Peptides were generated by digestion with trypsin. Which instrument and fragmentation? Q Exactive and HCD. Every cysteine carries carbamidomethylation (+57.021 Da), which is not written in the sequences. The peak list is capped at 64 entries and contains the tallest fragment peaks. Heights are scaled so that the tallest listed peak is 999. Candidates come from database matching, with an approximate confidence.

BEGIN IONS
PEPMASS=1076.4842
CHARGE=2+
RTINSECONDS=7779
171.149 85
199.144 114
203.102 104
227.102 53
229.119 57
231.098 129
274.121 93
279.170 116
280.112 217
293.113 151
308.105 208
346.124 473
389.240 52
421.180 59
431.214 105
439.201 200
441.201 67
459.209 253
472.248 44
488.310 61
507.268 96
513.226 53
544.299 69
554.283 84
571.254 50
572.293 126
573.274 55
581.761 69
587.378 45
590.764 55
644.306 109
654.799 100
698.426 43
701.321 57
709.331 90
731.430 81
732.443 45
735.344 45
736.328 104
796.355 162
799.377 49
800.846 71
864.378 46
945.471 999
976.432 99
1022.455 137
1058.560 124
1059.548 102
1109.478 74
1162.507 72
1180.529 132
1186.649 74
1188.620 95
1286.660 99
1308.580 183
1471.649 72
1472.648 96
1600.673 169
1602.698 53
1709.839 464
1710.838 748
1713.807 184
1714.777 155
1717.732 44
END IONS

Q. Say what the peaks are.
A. y2 279.17, y3 439.20, b5 507.27, b12-H2O++ 581.76, b12++ 590.76, b13++ 654.80, b7 709.33, b14++ 736.33, b8 796.36, b15++ 800.85, b10 1022.46, b11 1109.48, b12-H2O 1162.51, b12 1180.53, b13 1308.58, b14 1471.65, b14 iso1 1472.65, b15 1600.67

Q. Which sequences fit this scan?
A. NAIHASDSPESAQYEICFI
P(correct): 99%

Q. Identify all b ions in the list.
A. b5, b7, b8, b10, b11, b12, b13, b14 and b15.

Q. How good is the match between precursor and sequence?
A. Expected m/z 1076.4862; deviation -1.9 ppm.